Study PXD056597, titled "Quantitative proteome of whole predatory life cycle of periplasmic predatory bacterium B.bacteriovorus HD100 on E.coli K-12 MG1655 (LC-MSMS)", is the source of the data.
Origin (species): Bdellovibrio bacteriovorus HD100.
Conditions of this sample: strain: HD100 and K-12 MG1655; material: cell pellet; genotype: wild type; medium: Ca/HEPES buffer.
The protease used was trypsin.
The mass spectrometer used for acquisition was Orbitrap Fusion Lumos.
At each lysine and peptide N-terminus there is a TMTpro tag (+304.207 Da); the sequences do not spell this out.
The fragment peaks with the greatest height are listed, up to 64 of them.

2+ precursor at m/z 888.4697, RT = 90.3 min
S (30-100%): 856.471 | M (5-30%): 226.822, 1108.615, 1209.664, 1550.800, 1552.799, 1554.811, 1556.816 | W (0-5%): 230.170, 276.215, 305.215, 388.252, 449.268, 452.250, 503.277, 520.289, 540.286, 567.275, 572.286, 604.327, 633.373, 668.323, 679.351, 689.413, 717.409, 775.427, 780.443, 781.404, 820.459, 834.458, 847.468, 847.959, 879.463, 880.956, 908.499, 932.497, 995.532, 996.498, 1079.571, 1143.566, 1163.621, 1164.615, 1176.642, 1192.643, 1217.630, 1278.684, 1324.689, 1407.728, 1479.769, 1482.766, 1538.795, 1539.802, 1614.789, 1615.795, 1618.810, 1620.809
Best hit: M[Oxidation]DTISQFLTMIR (prob. 99%)
Error: -1.9 ppm | Matched intensity: 58% | Precursor neutral mass: 1774.925 Da | Residues whose order the peaks leave open: T9-R12
Interpreted peaks: y4 520.289, y5 633.373, y6 780.443, y7 908.499, y8 995.532, y9 1108.615, y10 1209.664, y11 1324.689, b1 452.250, b2 567.275, b3 668.323, b4 781.404, b6 996.498, b7 1143.566, y10-NH3 1192.643, b2-CH4SO 503.277, b3-CH4SO 604.327, b4-CH4SO 717.409, b6-CH4SO 932.497, b7-CH4SO 1079.571, parent-CH4SO++ 856.471, parent-H2O++ 879.463, tag ion 305.215